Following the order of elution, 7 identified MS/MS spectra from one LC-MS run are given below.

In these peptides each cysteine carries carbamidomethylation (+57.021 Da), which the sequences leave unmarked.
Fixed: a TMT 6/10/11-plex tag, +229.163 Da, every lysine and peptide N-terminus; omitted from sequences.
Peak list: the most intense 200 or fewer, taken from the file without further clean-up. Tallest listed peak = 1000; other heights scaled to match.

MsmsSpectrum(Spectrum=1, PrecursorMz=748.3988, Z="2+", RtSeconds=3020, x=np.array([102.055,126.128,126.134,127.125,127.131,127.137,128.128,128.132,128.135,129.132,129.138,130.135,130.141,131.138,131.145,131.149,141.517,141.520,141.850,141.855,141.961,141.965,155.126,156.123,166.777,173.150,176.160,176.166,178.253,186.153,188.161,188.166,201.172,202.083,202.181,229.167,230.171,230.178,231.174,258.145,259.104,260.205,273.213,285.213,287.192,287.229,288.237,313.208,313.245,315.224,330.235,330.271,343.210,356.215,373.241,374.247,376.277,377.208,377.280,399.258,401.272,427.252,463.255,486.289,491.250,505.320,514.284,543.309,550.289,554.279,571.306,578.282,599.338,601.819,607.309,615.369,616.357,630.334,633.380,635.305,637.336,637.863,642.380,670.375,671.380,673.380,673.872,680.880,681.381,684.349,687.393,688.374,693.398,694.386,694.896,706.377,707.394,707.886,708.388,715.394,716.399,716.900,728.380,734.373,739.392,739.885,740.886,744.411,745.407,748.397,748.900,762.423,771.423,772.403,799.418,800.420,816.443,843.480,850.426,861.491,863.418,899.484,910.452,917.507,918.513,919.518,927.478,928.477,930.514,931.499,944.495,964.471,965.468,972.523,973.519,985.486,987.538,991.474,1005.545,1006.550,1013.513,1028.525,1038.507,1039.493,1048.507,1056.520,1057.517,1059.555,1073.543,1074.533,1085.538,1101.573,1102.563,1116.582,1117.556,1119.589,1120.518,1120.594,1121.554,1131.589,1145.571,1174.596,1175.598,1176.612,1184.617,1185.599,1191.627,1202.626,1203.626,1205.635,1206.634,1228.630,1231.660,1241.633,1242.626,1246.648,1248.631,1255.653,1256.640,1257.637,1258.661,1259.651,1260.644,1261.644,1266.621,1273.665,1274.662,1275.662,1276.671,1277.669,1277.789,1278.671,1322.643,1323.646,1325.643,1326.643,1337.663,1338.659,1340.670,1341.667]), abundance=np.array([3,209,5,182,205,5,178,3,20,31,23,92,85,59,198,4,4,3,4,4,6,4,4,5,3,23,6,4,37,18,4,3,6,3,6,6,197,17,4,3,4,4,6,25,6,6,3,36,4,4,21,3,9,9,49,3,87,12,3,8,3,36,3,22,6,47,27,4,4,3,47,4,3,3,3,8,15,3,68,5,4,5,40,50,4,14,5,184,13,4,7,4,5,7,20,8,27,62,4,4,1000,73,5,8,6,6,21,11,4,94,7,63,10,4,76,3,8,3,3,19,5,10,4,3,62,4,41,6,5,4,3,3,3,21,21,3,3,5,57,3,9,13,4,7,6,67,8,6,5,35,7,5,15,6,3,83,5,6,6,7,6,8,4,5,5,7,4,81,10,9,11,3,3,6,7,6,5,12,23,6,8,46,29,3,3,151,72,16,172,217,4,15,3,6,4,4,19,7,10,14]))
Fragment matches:
376.277 y1 +K
505.320 y2 +E
633.380 y3 +Q
762.423 y4 +E
861.491 y5 +V
918.513 y6 +G
1005.545 y7 +S
1119.589 y8 +N
377.208 b1 +M[Oxidation]
491.250 b2 +N
578.282 b3 +S
635.305 b4 +G
734.373 b5 +V
863.418 b6 +E
991.474 b7 +Q
1120.518 b8 +E
615.369 y3-H2O
616.357 y3-NH3
744.411 y4-H2O
843.480 y5-H2O
987.538 y7-H2O
1101.573 y8-H2O
1102.563 y8-NH3
427.252 b2-CH4SO
514.284 b3-CH4SO
571.306 b4-CH4SO
670.375 b5-CH4SO
799.418 b6-CH4SO
927.478 b7-CH4SO
1056.520 b8-CH4SO
463.255 a2
550.289 a3
607.309 a4
706.377 a5
716.399 precursor-CH4SO(2+)
739.392 precursor-H2O(2+)
739.885 precursor-NH3(2+)
748.397 precursor(2+)
102.055 immonium E
230.171 cleaved tag
126.128 reporter
126.134 reporter
127.125 reporter
127.131 reporter
127.137 reporter
128.128 reporter
128.132 reporter
128.135 reporter
129.132 reporter
129.138 reporter
130.135 reporter
130.141 reporter
131.138 reporter
131.145 reporter
131.149 reporter
231.174 cleaved tag M+1
377.280 y1 M+1
671.380 b5-CH4SO M+1
716.900 precursor-CH4SO(2+) M+1
748.900 precursor(2+) M+1
800.420 b6-CH4SO M+1
919.518 y6 M+1
928.477 b7-CH4SO M+1
1006.550 y7 M+1
1057.517 b8-CH4SO M+1
1120.594 y8 M+1
Proposed peptide: M[Oxidation]NSGVEQEK
Confidence: 99%
Could also be: none

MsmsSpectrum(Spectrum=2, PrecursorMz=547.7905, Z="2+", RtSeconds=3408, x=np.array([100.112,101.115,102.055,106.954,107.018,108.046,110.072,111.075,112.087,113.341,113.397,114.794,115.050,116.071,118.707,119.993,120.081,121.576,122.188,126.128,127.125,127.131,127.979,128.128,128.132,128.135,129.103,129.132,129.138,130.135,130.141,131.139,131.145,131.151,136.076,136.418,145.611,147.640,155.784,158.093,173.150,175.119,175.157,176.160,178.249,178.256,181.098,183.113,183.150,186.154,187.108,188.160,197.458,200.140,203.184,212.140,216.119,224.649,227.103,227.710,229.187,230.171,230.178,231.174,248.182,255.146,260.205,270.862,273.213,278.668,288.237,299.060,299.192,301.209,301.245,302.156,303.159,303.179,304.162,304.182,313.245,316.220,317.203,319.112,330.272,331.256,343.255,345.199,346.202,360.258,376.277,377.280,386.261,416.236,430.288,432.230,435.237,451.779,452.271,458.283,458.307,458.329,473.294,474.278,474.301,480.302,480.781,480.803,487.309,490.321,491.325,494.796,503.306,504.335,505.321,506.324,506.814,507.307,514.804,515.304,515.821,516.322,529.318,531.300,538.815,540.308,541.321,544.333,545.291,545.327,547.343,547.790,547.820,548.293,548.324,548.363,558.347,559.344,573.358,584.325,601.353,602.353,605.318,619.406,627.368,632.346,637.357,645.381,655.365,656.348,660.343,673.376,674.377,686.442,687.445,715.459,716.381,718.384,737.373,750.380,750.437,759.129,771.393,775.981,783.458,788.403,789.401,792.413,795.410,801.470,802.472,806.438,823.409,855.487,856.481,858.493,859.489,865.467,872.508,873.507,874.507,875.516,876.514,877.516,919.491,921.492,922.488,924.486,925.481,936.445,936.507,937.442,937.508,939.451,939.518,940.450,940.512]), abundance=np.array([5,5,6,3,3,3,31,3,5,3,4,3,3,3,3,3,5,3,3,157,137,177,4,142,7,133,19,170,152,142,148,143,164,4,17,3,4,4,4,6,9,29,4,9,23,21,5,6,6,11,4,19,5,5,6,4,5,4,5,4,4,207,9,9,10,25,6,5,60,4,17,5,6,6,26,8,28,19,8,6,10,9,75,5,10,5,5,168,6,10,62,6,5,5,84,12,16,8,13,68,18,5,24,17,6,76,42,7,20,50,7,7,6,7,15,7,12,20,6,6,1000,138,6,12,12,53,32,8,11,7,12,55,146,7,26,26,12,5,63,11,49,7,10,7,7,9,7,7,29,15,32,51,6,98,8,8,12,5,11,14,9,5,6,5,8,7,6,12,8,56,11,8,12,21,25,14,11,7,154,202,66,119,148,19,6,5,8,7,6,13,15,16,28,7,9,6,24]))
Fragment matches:
175.119 y1 +R
435.237 y3 +YP
750.380 y6 +SVE
345.199 b1 +D
432.230 b2 +S
531.300 b3 +V
660.343 b4 +E
823.409 b5 +Y
158.093 y1-NH3
255.146 y2-NH3
317.203 a1
503.306 a3
632.346 a4
795.410 a5
547.790 precursor(2+)
102.055 immonium E
112.087 immonium R-NH3
136.076 immonium Y
230.171 cleaved tag
126.128 reporter
127.125 reporter
127.131 reporter
128.128 reporter
128.132 reporter
128.135 reporter
129.132 reporter
129.138 reporter
130.135 reporter
130.141 reporter
131.139 reporter
131.145 reporter
131.151 reporter
231.174 cleaved tag M+1
346.202 b1 M+1
548.293 precursor(2+) M+1
Proposed peptide: DSVEYPR
Confidence: 90%
Could also be: none

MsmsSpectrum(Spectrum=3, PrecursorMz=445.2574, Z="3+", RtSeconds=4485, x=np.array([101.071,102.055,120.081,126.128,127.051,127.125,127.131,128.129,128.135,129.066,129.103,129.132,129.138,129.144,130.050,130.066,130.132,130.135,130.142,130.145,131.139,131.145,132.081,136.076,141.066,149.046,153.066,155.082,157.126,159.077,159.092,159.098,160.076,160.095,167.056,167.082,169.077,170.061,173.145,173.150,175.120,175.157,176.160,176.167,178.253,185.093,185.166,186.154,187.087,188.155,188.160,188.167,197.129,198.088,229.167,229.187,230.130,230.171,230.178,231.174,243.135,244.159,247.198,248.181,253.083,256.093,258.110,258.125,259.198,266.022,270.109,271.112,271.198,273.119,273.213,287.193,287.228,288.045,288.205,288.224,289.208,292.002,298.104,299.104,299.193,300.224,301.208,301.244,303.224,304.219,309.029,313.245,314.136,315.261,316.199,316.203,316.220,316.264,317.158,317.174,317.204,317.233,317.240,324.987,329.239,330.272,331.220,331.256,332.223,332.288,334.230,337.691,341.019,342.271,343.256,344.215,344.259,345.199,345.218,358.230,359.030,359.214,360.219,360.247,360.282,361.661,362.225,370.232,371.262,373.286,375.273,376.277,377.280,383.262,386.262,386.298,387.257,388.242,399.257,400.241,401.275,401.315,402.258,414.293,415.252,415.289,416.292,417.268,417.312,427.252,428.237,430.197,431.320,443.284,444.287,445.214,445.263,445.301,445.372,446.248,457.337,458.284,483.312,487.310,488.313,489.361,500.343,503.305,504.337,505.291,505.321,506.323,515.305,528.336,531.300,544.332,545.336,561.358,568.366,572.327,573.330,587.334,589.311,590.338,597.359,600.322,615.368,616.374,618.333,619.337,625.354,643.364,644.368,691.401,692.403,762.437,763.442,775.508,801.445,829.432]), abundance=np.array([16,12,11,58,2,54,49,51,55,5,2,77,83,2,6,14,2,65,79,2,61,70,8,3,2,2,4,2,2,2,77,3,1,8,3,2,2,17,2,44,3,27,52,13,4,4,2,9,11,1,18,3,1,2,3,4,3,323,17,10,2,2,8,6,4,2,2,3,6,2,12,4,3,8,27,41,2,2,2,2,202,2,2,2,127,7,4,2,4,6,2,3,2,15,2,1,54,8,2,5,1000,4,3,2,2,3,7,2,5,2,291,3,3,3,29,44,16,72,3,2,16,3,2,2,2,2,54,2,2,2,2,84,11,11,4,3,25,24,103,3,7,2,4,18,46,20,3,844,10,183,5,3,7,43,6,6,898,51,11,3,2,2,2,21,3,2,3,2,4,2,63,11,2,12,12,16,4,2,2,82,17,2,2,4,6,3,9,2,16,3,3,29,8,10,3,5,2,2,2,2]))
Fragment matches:
376.277 y1 +K
505.321 y2 +E
691.401 y3 +W
762.437 y4 +A
344.215 b1 +N
443.284 b2 +V
572.327 b3 +E
643.364 b4 +A
487.310 y2-H2O
244.159 y2-H2O(2+)
337.691 y3-NH3(2+)
625.354 b4-H2O
316.220 a1
415.289 a2
544.332 a3
615.368 a4
102.055 immonium E
159.092 immonium W
230.171 cleaved tag
126.128 reporter
127.125 reporter
127.131 reporter
128.129 reporter
128.135 reporter
129.132 reporter
129.138 reporter
129.144 reporter
130.132 reporter
130.135 reporter
130.142 reporter
130.145 reporter
131.139 reporter
131.145 reporter
160.095 immonium W M+1
231.174 cleaved tag M+1
345.218 b1 M+1
377.280 y1 M+1
416.292 a2 M+1
444.287 b2 M+1
488.313 y2-H2O M+1
506.323 y2 M+1
545.336 a3 M+1
573.330 b3 M+1
616.374 a4 M+1
644.368 b4 M+1
692.403 y3 M+1
763.442 y4 M+1
Proposed peptide: NVEAWEK
Confidence: 90%
Could also be: none

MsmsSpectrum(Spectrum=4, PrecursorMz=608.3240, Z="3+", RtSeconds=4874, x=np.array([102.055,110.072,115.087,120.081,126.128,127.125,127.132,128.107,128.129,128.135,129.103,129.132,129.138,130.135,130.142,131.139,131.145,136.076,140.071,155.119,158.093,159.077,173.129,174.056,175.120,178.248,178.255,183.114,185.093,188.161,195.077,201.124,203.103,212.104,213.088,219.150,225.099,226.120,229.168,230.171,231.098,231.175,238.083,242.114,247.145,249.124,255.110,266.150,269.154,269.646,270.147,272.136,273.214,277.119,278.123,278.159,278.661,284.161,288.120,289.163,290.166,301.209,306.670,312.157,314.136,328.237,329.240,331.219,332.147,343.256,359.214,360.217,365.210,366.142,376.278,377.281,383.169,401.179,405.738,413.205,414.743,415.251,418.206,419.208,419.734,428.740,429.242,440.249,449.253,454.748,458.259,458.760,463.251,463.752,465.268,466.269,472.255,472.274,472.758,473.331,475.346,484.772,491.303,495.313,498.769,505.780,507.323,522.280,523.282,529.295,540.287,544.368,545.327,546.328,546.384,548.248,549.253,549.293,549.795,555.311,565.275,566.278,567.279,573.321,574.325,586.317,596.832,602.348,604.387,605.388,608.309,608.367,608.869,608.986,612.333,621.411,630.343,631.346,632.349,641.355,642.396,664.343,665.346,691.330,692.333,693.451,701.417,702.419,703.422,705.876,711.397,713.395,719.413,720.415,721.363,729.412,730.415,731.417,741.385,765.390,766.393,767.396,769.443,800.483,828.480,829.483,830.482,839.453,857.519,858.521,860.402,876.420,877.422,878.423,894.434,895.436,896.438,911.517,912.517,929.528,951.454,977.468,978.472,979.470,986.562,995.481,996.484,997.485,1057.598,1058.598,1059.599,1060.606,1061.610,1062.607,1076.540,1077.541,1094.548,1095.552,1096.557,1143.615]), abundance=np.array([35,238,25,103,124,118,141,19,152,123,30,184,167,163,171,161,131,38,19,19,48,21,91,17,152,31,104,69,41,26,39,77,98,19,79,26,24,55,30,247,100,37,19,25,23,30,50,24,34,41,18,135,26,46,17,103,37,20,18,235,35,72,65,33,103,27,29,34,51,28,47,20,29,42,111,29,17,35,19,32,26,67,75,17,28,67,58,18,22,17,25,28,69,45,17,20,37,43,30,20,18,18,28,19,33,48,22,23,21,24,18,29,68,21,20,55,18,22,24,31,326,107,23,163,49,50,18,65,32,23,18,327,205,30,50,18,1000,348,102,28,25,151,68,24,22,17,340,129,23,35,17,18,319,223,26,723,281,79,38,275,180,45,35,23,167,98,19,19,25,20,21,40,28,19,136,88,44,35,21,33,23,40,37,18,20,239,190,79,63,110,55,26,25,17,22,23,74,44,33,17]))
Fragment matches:
175.120 y1 +R
289.163 y2 +N
418.206 y3 +E
565.275 y4 +F
664.343 y5 +V
765.390 y6 +T
894.434 y7 +E
995.481 y8 +T
1094.548 y9 +V
301.209 b1 +A
415.251 b2 +N
472.274 b3 +G
573.321 b4 +T
630.343 b5 +G
729.412 b6 +V
828.480 b7 +V
929.528 b8 +T
158.093 y1-NH3
272.136 y2-NH3
401.179 y3-NH3
548.248 y4-NH3
876.420 y7-H2O
977.468 y8-H2O
1076.540 y9-H2O
555.311 b4-H2O
612.333 b5-H2O
711.397 b6-H2O
911.517 b8-H2O
273.214 a1
545.327 a4
602.348 a5
701.417 a6
800.483 a7
159.077 int. GT
173.129 int. VT-CO
183.114 int. VT-H2O
201.124 int. VT
203.103 int. TE-CO
213.088 int. TE-H2O
219.150 int. VF-CO
231.098 int. TE
247.145 int. VF
249.124 int. FE-CO
277.119 int. FE
314.136 int. TET-H2O
332.147 int. TET
102.055 immonium E
120.081 immonium F
230.171 cleaved tag
126.128 reporter
127.125 reporter
127.132 reporter
128.129 reporter
128.135 reporter
129.132 reporter
129.138 reporter
130.135 reporter
130.142 reporter
131.139 reporter
131.145 reporter
231.175 cleaved tag M+1
278.123 int. FE M+1
290.166 y2 M+1
419.208 y3 M+1
546.328 a4 M+1
549.253 y4-NH3 M+1
566.278 y4 M+1
567.279 y4 M+2
574.325 b4 M+1
631.346 b5 M+1
632.349 b5 M+2
665.346 y5 M+1
702.419 a6 M+1
703.422 a6 M+2
730.415 b6 M+1
731.417 b6 M+2
766.393 y6 M+1
767.396 y6 M+2
829.483 b7 M+1
830.482 b7 M+2
877.422 y7-H2O M+1
878.423 y7-H2O M+2
895.436 y7 M+1
896.438 y7 M+2
912.517 b8-H2O M+1
978.472 y8-H2O M+1
979.470 y8-H2O M+2
996.484 y8 M+1
997.485 y8 M+2
1077.541 y9-H2O M+1
1095.552 y9 M+1
1096.557 y9 M+2
Proposed peptide: ANGTGVVTETVFENR
Confidence: 99%
Could also be: none

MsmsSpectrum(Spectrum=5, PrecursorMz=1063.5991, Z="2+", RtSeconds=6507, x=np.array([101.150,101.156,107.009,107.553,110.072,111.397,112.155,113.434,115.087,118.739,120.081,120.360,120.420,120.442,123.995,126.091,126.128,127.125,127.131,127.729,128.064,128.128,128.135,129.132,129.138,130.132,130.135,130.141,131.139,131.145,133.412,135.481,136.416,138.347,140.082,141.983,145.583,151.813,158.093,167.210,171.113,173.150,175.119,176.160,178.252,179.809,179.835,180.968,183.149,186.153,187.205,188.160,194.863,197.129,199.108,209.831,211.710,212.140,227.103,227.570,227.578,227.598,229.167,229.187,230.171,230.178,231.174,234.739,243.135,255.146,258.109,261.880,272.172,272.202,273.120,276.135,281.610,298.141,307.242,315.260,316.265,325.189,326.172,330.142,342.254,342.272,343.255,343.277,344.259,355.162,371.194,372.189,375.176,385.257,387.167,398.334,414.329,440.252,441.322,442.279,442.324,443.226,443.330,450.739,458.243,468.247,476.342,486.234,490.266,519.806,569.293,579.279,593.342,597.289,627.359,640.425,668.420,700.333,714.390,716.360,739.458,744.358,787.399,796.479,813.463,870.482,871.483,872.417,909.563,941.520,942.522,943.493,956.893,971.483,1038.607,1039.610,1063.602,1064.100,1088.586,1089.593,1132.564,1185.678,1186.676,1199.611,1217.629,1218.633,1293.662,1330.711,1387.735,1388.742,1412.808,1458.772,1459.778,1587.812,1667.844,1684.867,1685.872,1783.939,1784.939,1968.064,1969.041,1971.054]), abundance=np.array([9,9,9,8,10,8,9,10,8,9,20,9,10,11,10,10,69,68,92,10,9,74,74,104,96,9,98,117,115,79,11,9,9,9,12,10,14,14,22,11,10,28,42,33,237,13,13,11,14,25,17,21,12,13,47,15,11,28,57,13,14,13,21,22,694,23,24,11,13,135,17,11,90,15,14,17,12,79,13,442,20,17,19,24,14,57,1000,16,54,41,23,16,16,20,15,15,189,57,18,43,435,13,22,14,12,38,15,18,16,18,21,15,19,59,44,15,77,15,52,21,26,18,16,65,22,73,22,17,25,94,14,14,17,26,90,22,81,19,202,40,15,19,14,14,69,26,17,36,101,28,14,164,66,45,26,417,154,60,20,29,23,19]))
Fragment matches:
175.119 y1 +R
272.172 y2 +P
385.257 y3 +L
442.279 y4 +G
627.359 y6 +GQ
714.390 y7 +S
813.463 y8 +V
870.482 y9 +G
941.520 y10 +A
1088.586 y11 +F
1217.629 y12 +E
1330.711 y13 +L
1387.735 y14 +G
1458.772 y15 +A
1587.812 y16 +E
1684.867 y17 +P
1783.939 y18 +V
343.255 b1 +L
442.324 b2 +V
668.420 b4 +PE
739.458 b5 +A
796.479 b6 +G
909.563 b7 +L
1038.607 b8 +E
1185.678 b9 +F
1412.808 b12 +AGV
158.093 y1-NH3
255.146 y2-NH3
1199.611 y12-H2O
1667.844 y17-NH3
315.260 a1
414.329 a2
640.425 a4
1063.602 precursor(2+)
171.113 int. GL
197.129 int. VP
199.108 int. PE-CO
227.103 int. PE
243.135 int. LE
258.109 int. EAG
273.120 int. SGQ
276.135 int. FAG
298.141 int. PEA
326.172 int. VPE
330.142 int. SGQG
355.162 int. PEAG
371.194 int. EAGL
372.189 int. VSGQ
468.247 int. PEAGL
597.289 int. PEAGLE
120.081 immonium F
230.171 cleaved tag
126.128 reporter
127.125 reporter
127.131 reporter
128.128 reporter
128.135 reporter
129.132 reporter
129.138 reporter
130.132 reporter
130.135 reporter
130.141 reporter
131.139 reporter
131.145 reporter
231.174 cleaved tag M+1
316.265 a1 M+1
344.259 b1 M+1
443.330 b2 M+1
871.483 y9 M+1
942.522 y10 M+1
1039.610 b8 M+1
1064.100 precursor(2+) M+1
1089.593 y11 M+1
1186.676 b9 M+1
1218.633 y12 M+1
1388.742 y14 M+1
1459.778 y15 M+1
1685.872 y17 M+1
1784.939 y18 M+1
Proposed peptide: LVPEAGLEFAGVSGQGLPR
Confidence: 99%
Could also be: none

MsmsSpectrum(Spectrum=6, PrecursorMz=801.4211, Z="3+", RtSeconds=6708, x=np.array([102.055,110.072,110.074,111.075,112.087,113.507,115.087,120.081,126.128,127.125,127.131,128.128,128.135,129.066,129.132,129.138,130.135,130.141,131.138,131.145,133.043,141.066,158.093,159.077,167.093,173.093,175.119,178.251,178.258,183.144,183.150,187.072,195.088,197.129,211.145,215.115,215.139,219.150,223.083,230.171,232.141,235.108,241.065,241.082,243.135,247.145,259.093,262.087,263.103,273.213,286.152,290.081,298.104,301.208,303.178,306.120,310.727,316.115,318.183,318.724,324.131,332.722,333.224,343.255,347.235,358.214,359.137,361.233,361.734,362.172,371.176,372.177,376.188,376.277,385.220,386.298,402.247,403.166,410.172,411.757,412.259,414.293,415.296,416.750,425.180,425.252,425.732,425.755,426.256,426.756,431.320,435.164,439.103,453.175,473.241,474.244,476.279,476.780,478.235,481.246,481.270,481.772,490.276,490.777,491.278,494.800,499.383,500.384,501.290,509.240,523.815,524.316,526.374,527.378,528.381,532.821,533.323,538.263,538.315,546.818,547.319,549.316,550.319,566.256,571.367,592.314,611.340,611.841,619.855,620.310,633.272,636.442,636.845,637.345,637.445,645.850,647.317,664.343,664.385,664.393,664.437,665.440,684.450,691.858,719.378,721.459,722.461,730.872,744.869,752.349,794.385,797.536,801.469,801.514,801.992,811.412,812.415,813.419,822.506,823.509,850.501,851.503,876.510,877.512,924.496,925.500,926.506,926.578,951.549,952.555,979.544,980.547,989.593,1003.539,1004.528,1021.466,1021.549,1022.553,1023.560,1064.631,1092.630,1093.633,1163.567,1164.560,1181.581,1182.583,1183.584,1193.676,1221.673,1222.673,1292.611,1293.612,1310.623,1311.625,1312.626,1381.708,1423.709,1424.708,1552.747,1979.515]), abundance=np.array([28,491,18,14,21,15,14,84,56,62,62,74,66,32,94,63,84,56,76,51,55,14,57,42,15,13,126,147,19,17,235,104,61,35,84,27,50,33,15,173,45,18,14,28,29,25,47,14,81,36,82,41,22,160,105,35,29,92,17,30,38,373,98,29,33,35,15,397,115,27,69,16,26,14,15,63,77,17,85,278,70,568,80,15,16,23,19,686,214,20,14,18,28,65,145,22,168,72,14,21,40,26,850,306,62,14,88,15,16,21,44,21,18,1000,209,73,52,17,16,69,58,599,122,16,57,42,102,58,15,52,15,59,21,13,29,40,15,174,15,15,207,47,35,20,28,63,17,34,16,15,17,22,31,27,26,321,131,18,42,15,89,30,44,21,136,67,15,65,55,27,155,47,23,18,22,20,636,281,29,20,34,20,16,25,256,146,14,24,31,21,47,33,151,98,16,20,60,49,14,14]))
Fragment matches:
175.119 y1 +R
232.141 y2 +G
303.178 y3 +A
402.247 y4 +V
549.316 y5 +F
664.343 y6 +D
811.412 y7 +F
924.496 y8 +I
1021.549 y9 +P
1181.581 y10 +C
1310.623 y11 +E
1423.709 y12 +I
1552.747 y13 +E
301.208 b1 +A
414.293 b2 +L
527.378 b3 +I
664.437 b4 +H
332.722 b4(2+)
721.459 b5 +G
361.233 b5(2+)
850.501 b6 +E
425.755 b6(2+)
979.544 b7 +E
490.276 b7(2+)
1092.630 b8 +I
546.818 b8(2+)
1221.673 b9 +E
611.340 b9(2+)
1381.708 b10 +C
158.093 y1-NH3
215.115 y2-NH3
286.152 y3-NH3
385.220 y4-NH3
647.317 y6-NH3
794.385 y7-NH3
1003.539 y9-H2O
1004.528 y9-NH3
1163.567 y10-H2O
1164.560 y10-NH3
1292.611 y11-H2O
416.750 b6-H2O(2+)
481.270 b7-H2O(2+)
730.872 b11-H2O(2+)
273.213 a1
386.298 a2
499.383 a3
636.442 a4
822.506 a6
951.549 a7
1064.631 a8
1193.676 a9
129.066 int. AG
159.077 int. GE-CO
167.093 int. HG-CO
183.150 int. PI-CO
187.072 int. GE
195.088 int. HG
211.145 int. PI
215.139 int. EI-CO
219.150 int. FV-CO
235.108 int. FD-CO
241.082 int. EE-H2O
243.135 int. EI
247.145 int. FV
259.093 int. EE
262.087 int. EC-CO
263.103 int. FD
290.081 int. EC
298.104 int. GEE-H2O
306.120 int. HGE-H2O
316.115 int. GEE
318.183 int. FVA
324.131 int. HGE
358.214 int. PIF
362.172 int. DFV
371.176 int. CPI
372.177 int. EEI
376.188 int. IFD
403.166 int. IEC
410.172 int. FDF
453.175 int. HGEE
473.241 int. PIFD
509.240 int. FDFV
620.310 int. PIFDF
719.378 int. PIFDFV
102.055 immonium E
110.072 immonium H
112.087 immonium R-NH3
120.081 immonium F
133.043 immonium C(cam)
230.171 cleaved tag
126.128 reporter
127.125 reporter
127.131 reporter
128.128 reporter
128.135 reporter
129.132 reporter
129.138 reporter
130.135 reporter
130.141 reporter
131.138 reporter
131.145 reporter
111.075 immonium H M+1
333.224 b4(2+) M+1
361.734 b5(2+) M+1
415.296 b2 M+1
426.256 b6(2+) M+1
426.756 b6(2+) M+2
474.244 int. PIFD M+1
481.772 b7-H2O(2+) M+1
490.777 b7(2+) M+1
491.278 b7(2+) M+2
500.384 a3 M+1
528.381 b3 M+1
547.319 b8(2+) M+1
550.319 y5 M+1
611.841 b9(2+) M+1
637.445 a4 M+1
665.440 b4 M+1
722.461 b5 M+1
812.415 y7 M+1
813.419 y7 M+2
823.509 a6 M+1
851.503 b6 M+1
925.500 y8 M+1
926.506 y8 M+2
952.555 a7 M+1
980.547 b7 M+1
1022.553 y9 M+1
1023.560 y9 M+2
1093.633 b8 M+1
1182.583 y10 M+1
1183.584 y10 M+2
1222.673 b9 M+1
1293.612 y11-H2O M+1
1311.625 y11 M+1
1312.626 y11 M+2
1424.708 y12 M+1
Proposed peptide: ALIHGEEIECPIFDFVAGR
Confidence: 99%
Could also be: none

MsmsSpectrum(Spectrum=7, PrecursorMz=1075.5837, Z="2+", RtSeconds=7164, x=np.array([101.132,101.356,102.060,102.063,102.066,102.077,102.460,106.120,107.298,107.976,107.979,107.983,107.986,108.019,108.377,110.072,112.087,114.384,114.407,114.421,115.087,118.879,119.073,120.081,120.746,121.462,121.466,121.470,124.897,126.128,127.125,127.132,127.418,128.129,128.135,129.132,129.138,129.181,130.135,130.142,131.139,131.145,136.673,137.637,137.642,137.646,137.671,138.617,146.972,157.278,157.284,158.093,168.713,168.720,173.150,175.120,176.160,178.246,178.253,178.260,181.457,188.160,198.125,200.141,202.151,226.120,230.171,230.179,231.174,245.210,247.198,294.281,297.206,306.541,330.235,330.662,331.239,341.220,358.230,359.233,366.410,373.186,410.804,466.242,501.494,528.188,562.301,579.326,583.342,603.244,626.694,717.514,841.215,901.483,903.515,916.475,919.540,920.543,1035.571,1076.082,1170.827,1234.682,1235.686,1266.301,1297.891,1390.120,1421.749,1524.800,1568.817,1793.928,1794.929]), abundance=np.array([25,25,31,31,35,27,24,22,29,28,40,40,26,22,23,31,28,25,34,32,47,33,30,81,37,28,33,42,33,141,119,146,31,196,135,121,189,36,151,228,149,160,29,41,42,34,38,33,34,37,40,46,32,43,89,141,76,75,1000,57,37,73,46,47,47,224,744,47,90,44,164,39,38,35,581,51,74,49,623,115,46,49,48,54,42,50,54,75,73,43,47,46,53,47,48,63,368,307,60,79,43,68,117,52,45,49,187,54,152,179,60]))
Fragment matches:
175.120 y1 +R
466.242 y4 +SGF
579.326 y5 +L
919.540 y8 +NLI
1234.682 y11 +TVD
358.230 b1 +Q
583.342 b3 +PQ
916.475 b6 +FGE
158.093 y1-NH3
562.301 y5-NH3
330.235 a1
341.220 int. NLI
373.186 int. PQF
112.087 immonium R-NH3
120.081 immonium F
230.171 cleaved tag
126.128 reporter
127.125 reporter
127.132 reporter
128.129 reporter
128.135 reporter
129.132 reporter
129.138 reporter
130.135 reporter
130.142 reporter
131.139 reporter
131.145 reporter
231.174 cleaved tag M+1
331.239 a1 M+1
359.233 b1 M+1
920.543 y8 M+1
Proposed peptide: QPQFGETVDNLILSGFR
Confidence: 90%
Could also be: none

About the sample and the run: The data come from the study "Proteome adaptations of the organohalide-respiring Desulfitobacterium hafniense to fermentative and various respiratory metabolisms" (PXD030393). Sample: Desulfitobacterium hafniense DCB-2. Sample conditions: strain: DCB-2; material: cells; extract: OFF-Gel peptide fraction; fraction: 02. The digesting enzyme was trypsin. Recorded with HCD fragmentation (instrument: Orbitrap Fusion Lumos).